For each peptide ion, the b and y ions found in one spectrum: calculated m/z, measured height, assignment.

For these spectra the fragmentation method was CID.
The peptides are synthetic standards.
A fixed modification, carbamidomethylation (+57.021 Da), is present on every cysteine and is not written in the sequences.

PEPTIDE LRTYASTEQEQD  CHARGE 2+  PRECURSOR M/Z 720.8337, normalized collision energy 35
262.103 <9>(y(2)+) 270.192 <5>(b(2)+) 371.240 <4>(b(3)+) 391.146 <7>(y(3)+) 461.735 <1>(b(8)++)
519.205 <13>(y(4)+) 525.764 <5>(b(9)++) 534.303 <22>(b(4)+) 590.286 <29>(b(10)++) 605.341 <62>(b(5)+)
648.247 <14>(y(5)+) 654.315 <100>(b(11)++) 664.292 <2>(y(11)++) 692.373 <28>(b(6)+) 749.295 <10>(y(6)+)
793.420 <32>(b(7)+) 836.327 <27>(y(7)+) 907.364 <13>(y(8)+) 922.463 <54>(b(8)+) 1050.521 <56>(b(9)+)
1070.427 <3>(y(9)+) 1171.475 <11>(y(10)+) 1179.564 <53>(b(10)+)

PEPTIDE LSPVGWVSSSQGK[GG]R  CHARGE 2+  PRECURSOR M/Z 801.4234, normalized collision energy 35
397.245 <2>(b(4)+) 417.257 <1>(y(2)+) 454.266 <2>(b(5)+) 474.278 <5>(y(3)+) 602.337 <4>(y(4)+)
603.305 <5>(y(10)++) 640.345 <6>(b(6)+) 652.839 <2>(y(11)++) 689.369 <7>(y(5)+) 701.365 <100>(y(12)++)
714.367 <1>(b(13)++) 739.414 <11>(b(7)+) 744.881 <15>(y(13)++) 776.401 <8>(y(6)+) 826.446 <2>(b(8)+)
863.433 <30>(y(7)+) 913.478 <2>(b(9)+) 962.501 <21>(y(8)+) 1128.568 <2>(b(11)+) 1148.581 <6>(y(9)+)
1205.602 <11>(y(10)+) 1427.728 <2>(b(13)+)

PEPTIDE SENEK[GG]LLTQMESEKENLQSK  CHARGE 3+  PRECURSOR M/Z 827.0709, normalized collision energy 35
234.145 <1>(y(2)+) 331.125 <3>(b(3)+) 362.203 <6>(y(3)+) 423.738 <7>(y(7)++) 460.167 <4>(b(4)+)
475.287 <6>(y(4)+) 488.259 <3>(y(8)++) 515.264 <3>(b(8)++) 531.775 <16>(y(9)++) 579.293 <3>(b(9)++)
589.330 <9>(y(5)+) 596.296 <13>(y(10)++) 661.816 <27>(y(11)++) 702.305 <14>(b(5)+) 709.335 <5>(b(11)++)
718.373 <29>(y(6)+) 725.846 <25>(y(12)++) 752.851 <7>(b(12)++) 776.370 <100>(y(13)++) 815.389 <35>(b(6)+)
832.912 <17>(y(14)++) 846.468 <11>(y(7)+) 881.420 <5>(b(14)++) 889.454 <64>(y(15)++) 928.473 <17>(b(7)+)
945.941 <4>(b(15)++) 975.511 <8>(y(8)+) 1002.963 <7>(b(16)++) 1010.523 <66>(y(16)++) 1029.521 <7>(b(8)+)
1059.505 <9>(b(17)++) 1062.543 <49>(y(9)+) 1075.044 <41>(y(17)++) 1123.534 <26>(b(18)++) 1132.065 <39>(y(18)++)
1157.580 <9>(b(9)+) 1167.050 <4>(b(19)++) 1191.585 <8>(y(10)+) 1196.587 <2>(y(19)++) 1288.620 <3>(b(10)+)
1322.626 <5>(y(11)+) 1417.663 <4>(b(11)+) 1450.684 <2>(y(12)+) 1633.737 <1>(b(13)+)